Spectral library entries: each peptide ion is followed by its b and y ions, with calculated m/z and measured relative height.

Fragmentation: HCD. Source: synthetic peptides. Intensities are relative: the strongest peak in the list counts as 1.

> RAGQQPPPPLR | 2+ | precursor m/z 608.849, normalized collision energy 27
```
x=175.119 y=1.000 y1+
x=228.146 y=0.050 b2+
x=288.203 y=0.050 y2+
x=319.672 y=0.140 b6++
x=368.198 y=0.170 b7++
x=413.226 y=0.080 b4+
x=416.725 y=0.250 b8++
x=465.251 y=0.080 b9++
x=541.284 y=0.610 b5+
x=638.337 y=0.170 b6+
x=676.414 y=0.420 y6+
x=735.390 y=0.080 b7+
x=989.553 y=0.070 y9+
x=1042.579 y=0.710 b10+
x=1060.590 y=0.230 y10+
```

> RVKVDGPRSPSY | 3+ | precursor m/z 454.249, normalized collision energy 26
```
x=182.081 y=0.412 y1+
x=299.687 y=0.177 b5++
x=590.333 y=1.000 b11++
x=598.367 y=0.118 b5+
x=763.373 y=0.177 y7+
```

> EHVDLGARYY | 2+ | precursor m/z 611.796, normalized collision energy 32
```
x=182.081 y=0.020 y1+
x=267.109 y=0.790 b2+
x=345.145 y=0.030 y2+
x=366.177 y=0.210 b3+
x=439.728 y=0.020 b8++
x=481.204 y=0.080 b4+
x=501.246 y=0.040 y3+
x=521.259 y=0.030 b9++
x=547.275 y=0.240 y9++
x=572.283 y=0.060 y4+
x=594.288 y=0.070 b5+
x=629.304 y=0.440 y5+
x=742.388 y=0.640 y6+
x=857.415 y=1.000 y7+
x=956.484 y=0.930 y8+
```

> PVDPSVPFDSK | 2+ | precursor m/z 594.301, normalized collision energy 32
```
x=147.113 y=0.060 y1+
x=197.128 y=0.230 b2+
x=234.145 y=0.150 y2+
x=312.155 y=0.490 b3+
x=349.172 y=0.090 y3+
x=438.727 y=0.070 y8++
x=496.240 y=0.050 y4+
x=593.293 y=1.000 y5+
x=595.309 y=0.040 b6+
x=692.361 y=0.080 y6+
x=779.393 y=0.070 y7+
x=876.446 y=0.590 y8+
x=954.457 y=0.010 b9+
x=991.473 y=0.270 y9+
x=1090.542 y=0.070 y10+
```

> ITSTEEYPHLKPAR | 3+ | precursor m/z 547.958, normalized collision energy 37
```
x=175.119 y=0.330 y1+
x=215.139 y=0.220 b2+
x=343.209 y=0.540 y3+
x=361.227 y=0.220 y6++
x=409.753 y=0.450 y7++
x=471.304 y=0.350 y4+
x=555.806 y=0.120 y9++
x=584.388 y=0.260 y5+
x=620.328 y=0.090 y10++
x=670.852 y=0.090 y11++
x=714.367 y=0.140 y12++
x=721.447 y=0.200 y6+
x=764.891 y=0.080 y13++
x=818.500 y=1.000 y7+
x=981.563 y=0.240 y8+
x=1110.605 y=0.160 y9+
```

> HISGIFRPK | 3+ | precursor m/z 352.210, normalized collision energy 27
```
x=147.113 y=0.070 y1+
x=244.166 y=0.100 y2+
x=251.150 y=0.310 b2+
x=274.171 y=0.130 y4++
x=330.713 y=0.030 y5++
x=338.182 y=0.030 b3+
x=359.224 y=0.020 y6++
x=395.204 y=0.700 b4+
x=400.267 y=0.190 y3+
x=402.740 y=0.110 y7++
x=406.232 y=0.090 b7++
x=454.759 y=0.030 b8++
x=459.282 y=0.030 y8++
x=508.288 y=0.130 b5+
x=547.335 y=1.000 y4+
x=655.356 y=0.010 b6+
x=660.419 y=0.040 y5+
x=717.441 y=0.080 y6+
x=804.473 y=0.120 y7+
```

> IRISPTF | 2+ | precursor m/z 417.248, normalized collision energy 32
```
x=166.086 y=0.800 y1+
x=235.658 y=0.080 b4++
x=267.134 y=0.040 y2+
x=270.192 y=0.180 b2+
x=284.184 y=0.050 b5++
x=334.708 y=0.030 b6++
x=364.187 y=0.050 y3+
x=383.277 y=0.080 b3+
x=470.309 y=1.000 b4+
x=567.361 y=0.020 b5+
x=668.409 y=0.470 b6+
```

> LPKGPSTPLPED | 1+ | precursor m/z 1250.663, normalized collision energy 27
```
x=360.140 y=0.150 y3+
x=570.277 y=0.170 y5+
x=580.345 y=0.080 b6+
x=671.325 y=0.090 y6+
x=681.393 y=0.930 b7+
x=778.446 y=0.120 b8+
x=855.409 y=0.180 y8+
x=891.530 y=1.000 b9+
x=912.431 y=0.550 y9+
x=1040.526 y=0.600 y10+
x=1117.625 y=0.240 b11+
x=1137.579 y=0.190 y11+
```

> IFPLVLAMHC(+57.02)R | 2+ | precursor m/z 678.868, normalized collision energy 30
```
x=175.119 y=0.040 y1+
x=261.160 y=0.110 b2+
x=335.150 y=0.040 y2+
x=358.213 y=0.050 b3+
x=443.723 y=0.070 y7++
x=471.297 y=0.020 b4+
x=472.209 y=0.080 y3+
x=500.265 y=0.030 y8++
x=548.791 y=1.000 y9++
x=570.365 y=0.030 b5+
x=603.249 y=0.110 y4+
x=622.326 y=0.130 y10++
x=674.286 y=0.270 y5+
x=787.370 y=0.340 y6+
x=886.439 y=0.200 y7+
x=999.523 y=0.060 y8+
x=1096.575 y=0.340 y9+
```

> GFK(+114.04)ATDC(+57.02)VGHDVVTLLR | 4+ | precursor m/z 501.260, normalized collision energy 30
```
x=175.119 y=0.230 y1+
x=201.147 y=0.050 y3++
x=205.097 y=0.090 b2+
x=224.121 y=0.040 b3++
x=251.671 y=0.050 y4++
x=288.203 y=0.330 y2+
x=401.287 y=0.330 y3+
x=447.235 y=0.340 b3+
x=476.782 y=0.180 y8++
x=502.335 y=1.000 y4+
x=505.293 y=0.370 y9++
x=518.272 y=0.130 b4+
x=554.827 y=0.320 y10++
x=599.981 y=0.270 y15+++
x=601.403 y=0.230 y5+
x=619.320 y=0.080 b5+
x=634.843 y=0.340 y11++
x=651.780 y=0.210 b11++
x=692.356 y=0.390 y12++
x=700.472 y=0.130 y6+
x=701.314 y=0.240 b12++
x=742.880 y=0.300 y13++
x=750.849 y=0.050 b13++
x=778.398 y=0.160 y14++
x=815.499 y=0.310 y7+
x=952.557 y=0.050 y8+
x=1009.579 y=0.140 y9+
```

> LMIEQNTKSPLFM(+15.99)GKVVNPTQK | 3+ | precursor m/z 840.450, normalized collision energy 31
```
x=147.113 y=0.228 y1+
x=245.132 y=1.000 b2+
x=275.171 y=0.158 y2+
x=358.216 y=0.211 b3+
x=473.272 y=0.456 y4+
x=487.258 y=0.105 b4+
x=587.315 y=0.281 y5+
x=632.840 y=0.158 y11++
x=686.383 y=0.316 y6+
x=737.908 y=0.175 y13++
x=781.424 y=0.193 y14++
x=785.452 y=0.351 y7+
x=845.471 y=0.140 y15++
x=913.547 y=0.088 y8+
x=953.017 y=0.123 y17++
x=970.568 y=0.246 y9+
x=1017.046 y=0.123 y18++
x=1045.535 y=0.123 b9+
x=1081.567 y=0.158 y19++
x=1117.603 y=0.105 y10+
x=1138.109 y=0.123 y20++
x=1264.672 y=0.088 y11+
```

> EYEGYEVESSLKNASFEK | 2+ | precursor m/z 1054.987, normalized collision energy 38
```
x=147.113 y=0.200 y1+
x=276.155 y=0.210 y2+
x=293.113 y=1.000 b2+
x=422.156 y=0.150 b3+
x=423.224 y=0.220 y3+
x=479.177 y=0.290 b4+
x=510.256 y=0.350 y4+
x=512.277 y=0.040 y9++
x=581.293 y=0.310 y5+
x=642.241 y=0.040 b5+
x=669.849 y=0.040 y12++
x=695.336 y=0.620 y6+
x=734.370 y=0.040 y13++
x=771.283 y=0.050 b6+
x=823.431 y=0.430 y7+
x=936.515 y=0.110 y8+
x=1023.547 y=0.210 y9+
x=1110.579 y=0.370 y10+
x=1239.622 y=0.310 y11+
x=1338.690 y=0.140 y12+
x=1467.733 y=0.120 y13+
```

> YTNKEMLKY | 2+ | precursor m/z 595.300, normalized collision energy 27
```
x=182.081 y=0.170 y1+
x=265.118 y=0.300 b2+
x=310.176 y=0.500 y2+
x=379.161 y=0.020 b3+
x=423.260 y=0.080 y3+
x=463.244 y=0.180 y7++
x=504.763 y=0.310 b8++
x=507.256 y=0.080 b4+
x=513.768 y=0.600 y8++
x=554.301 y=0.090 y4+
x=636.299 y=0.160 b5+
x=683.343 y=0.140 y5+
x=767.339 y=0.360 b6+
x=811.438 y=0.130 y6+
x=880.423 y=1.000 b7+
x=925.481 y=0.450 y7+
x=1008.518 y=0.110 b8+
x=1026.529 y=0.220 y8+
```